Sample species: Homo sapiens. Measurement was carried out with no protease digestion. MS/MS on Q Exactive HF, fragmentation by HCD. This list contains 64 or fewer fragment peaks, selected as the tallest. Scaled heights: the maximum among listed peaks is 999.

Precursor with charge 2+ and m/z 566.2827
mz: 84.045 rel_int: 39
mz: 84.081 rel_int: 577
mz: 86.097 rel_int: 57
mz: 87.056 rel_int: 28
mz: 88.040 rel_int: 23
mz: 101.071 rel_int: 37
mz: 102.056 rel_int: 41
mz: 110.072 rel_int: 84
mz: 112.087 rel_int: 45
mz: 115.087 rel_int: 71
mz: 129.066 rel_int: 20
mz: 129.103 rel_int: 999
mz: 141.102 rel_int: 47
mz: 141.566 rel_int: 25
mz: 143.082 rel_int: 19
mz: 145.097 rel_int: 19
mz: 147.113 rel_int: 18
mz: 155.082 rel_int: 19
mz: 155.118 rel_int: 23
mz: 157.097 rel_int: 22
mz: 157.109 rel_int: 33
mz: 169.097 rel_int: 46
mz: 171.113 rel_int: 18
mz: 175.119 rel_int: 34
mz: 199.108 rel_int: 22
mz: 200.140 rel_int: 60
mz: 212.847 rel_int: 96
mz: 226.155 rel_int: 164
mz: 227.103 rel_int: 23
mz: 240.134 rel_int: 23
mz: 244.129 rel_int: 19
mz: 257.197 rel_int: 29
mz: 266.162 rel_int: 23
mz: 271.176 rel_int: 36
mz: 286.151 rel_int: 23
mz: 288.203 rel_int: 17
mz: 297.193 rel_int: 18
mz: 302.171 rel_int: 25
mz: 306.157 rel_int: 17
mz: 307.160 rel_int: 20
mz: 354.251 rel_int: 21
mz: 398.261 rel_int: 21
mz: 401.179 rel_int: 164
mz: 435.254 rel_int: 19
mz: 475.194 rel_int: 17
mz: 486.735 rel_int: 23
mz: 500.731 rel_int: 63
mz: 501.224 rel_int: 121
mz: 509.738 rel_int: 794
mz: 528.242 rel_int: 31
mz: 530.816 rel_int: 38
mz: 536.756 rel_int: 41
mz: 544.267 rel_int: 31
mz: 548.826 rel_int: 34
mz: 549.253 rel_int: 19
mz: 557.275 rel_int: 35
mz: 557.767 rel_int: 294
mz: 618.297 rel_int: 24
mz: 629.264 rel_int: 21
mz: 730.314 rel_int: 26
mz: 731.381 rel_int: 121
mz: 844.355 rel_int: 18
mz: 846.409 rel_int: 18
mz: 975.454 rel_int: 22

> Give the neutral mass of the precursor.
From (m/z − 1.00728) × 2 we get 1130.551 Da.

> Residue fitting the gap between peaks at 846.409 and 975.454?
With a residue mass of 129.043, glutamate (E) matches the gap of 129.045.

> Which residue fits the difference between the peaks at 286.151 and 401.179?
The distance between the peaks is 115.028, which fits the residue mass of aspartate (D), 115.027.

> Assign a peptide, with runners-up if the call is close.
REDNNTNRL
Match probability: 99%

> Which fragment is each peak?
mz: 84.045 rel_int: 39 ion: imm(E-H2O)
mz: 84.081 rel_int: 577 ion: ?
mz: 86.097 rel_int: 57 ion: imm(L/I)
mz: 87.056 rel_int: 28 ion: imm(N)
mz: 88.040 rel_int: 23 ion: imm(D)
mz: 101.071 rel_int: 37 ion: ?
mz: 102.056 rel_int: 41 ion: imm(E)
mz: 110.072 rel_int: 84 ion: ?
mz: 112.087 rel_int: 45 ion: imm(R-NH3)
mz: 115.087 rel_int: 71 ion: ?
mz: 129.066 rel_int: 20 ion: ?
mz: 129.103 rel_int: 999 ion: ?
mz: 141.102 rel_int: 47 ion: ?
mz: 141.566 rel_int: 25 ion: ?
mz: 143.082 rel_int: 19 ion: ?
mz: 145.097 rel_int: 19 ion: ?
mz: 147.113 rel_int: 18 ion: ?
mz: 155.082 rel_int: 19 ion: ?
mz: 155.118 rel_int: 23 ion: ?
mz: 157.097 rel_int: 22 ion: ?
mz: 157.109 rel_int: 33 ion: ?
mz: 169.097 rel_int: 46 ion: ?
mz: 171.113 rel_int: 18 ion: ?
mz: 175.119 rel_int: 34 ion: ?
mz: 199.108 rel_int: 22 ion: ?
mz: 200.140 rel_int: 60 ion: ?
mz: 212.847 rel_int: 96 ion: ?
mz: 226.155 rel_int: 164 ion: ?
mz: 227.103 rel_int: 23 ion: ?
mz: 240.134 rel_int: 23 ion: ?
mz: 244.129 rel_int: 19 ion: ?
mz: 257.197 rel_int: 29 ion: ?
mz: 266.162 rel_int: 23 ion: ?
mz: 271.176 rel_int: 36 ion: y2-NH3
mz: 286.151 rel_int: 23 ion: b2
mz: 288.203 rel_int: 17 ion: y2
mz: 297.193 rel_int: 18 ion: ?
mz: 302.171 rel_int: 25 ion: ?
mz: 306.157 rel_int: 17 ion: ?
mz: 307.160 rel_int: 20 ion: ?
mz: 354.251 rel_int: 21 ion: ?
mz: 398.261 rel_int: 21 ion: ?
mz: 401.179 rel_int: 164 ion: b3
mz: 435.254 rel_int: 19 ion: ?
mz: 475.194 rel_int: 17 ion: ?
mz: 486.735 rel_int: 23 ion: ?
mz: 500.731 rel_int: 63 ion: b8(2+)
mz: 501.224 rel_int: 121 ion: ?
mz: 509.738 rel_int: 794 ion: ?
mz: 528.242 rel_int: 31 ion: ?
mz: 530.816 rel_int: 38 ion: ?
mz: 536.756 rel_int: 41 ion: ?
mz: 544.267 rel_int: 31 ion: ?
mz: 548.826 rel_int: 34 ion: ?
mz: 549.253 rel_int: 19 ion: ?
mz: 557.275 rel_int: 35 ion: p-H2O(2+)
mz: 557.767 rel_int: 294 ion: p-NH3(2+)
mz: 618.297 rel_int: 24 ion: ?
mz: 629.264 rel_int: 21 ion: b5
mz: 730.314 rel_int: 26 ion: b6
mz: 731.381 rel_int: 121 ion: y6
mz: 844.355 rel_int: 18 ion: b7
mz: 846.409 rel_int: 18 ion: y7
mz: 975.454 rel_int: 22 ion: y8